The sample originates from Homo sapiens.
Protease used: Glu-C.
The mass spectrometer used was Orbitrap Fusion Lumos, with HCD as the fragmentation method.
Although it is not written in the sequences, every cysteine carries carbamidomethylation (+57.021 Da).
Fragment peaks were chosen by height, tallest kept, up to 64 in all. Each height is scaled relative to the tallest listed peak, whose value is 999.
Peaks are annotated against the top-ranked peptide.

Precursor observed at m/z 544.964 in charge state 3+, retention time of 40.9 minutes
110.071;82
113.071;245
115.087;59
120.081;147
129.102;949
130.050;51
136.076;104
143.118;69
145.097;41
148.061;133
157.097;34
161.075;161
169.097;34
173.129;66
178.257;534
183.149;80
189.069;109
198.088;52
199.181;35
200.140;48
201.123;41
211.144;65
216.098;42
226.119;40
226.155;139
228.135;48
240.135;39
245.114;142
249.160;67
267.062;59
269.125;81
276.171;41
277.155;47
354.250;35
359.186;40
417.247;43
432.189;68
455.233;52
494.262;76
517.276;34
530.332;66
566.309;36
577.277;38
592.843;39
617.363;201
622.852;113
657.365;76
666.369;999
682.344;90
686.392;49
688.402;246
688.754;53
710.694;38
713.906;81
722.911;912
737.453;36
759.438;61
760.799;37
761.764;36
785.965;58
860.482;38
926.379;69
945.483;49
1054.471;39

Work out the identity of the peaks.
y1-H2O = 130.050, y1 = 148.061, a2 = 161.075, internal IS-CO = 173.129, b2 = 189.069, internal IS = 201.123, y3 = 417.247, y4 = 530.332, y10++ = 566.309, y5 = 617.363, y11++ = 622.852, y12-H2O++ = 657.365, y12++ = 666.369, y6 = 688.402, y13-H2O++ = 713.906, y13++ = 722.911, y7 = 759.438, y8 = 860.482, b9 = 945.483

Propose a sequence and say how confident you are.
1) GMISLRDTAASLRLE - firm

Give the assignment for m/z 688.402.
The peak at m/z 688.402 is y6: the last 6 residues (ASLRLE), charge 1+.

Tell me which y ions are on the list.
y1, y3, y4, y5, y6, y7, y8, y10, y11, y12 and y13.

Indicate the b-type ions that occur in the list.
b2 and b9.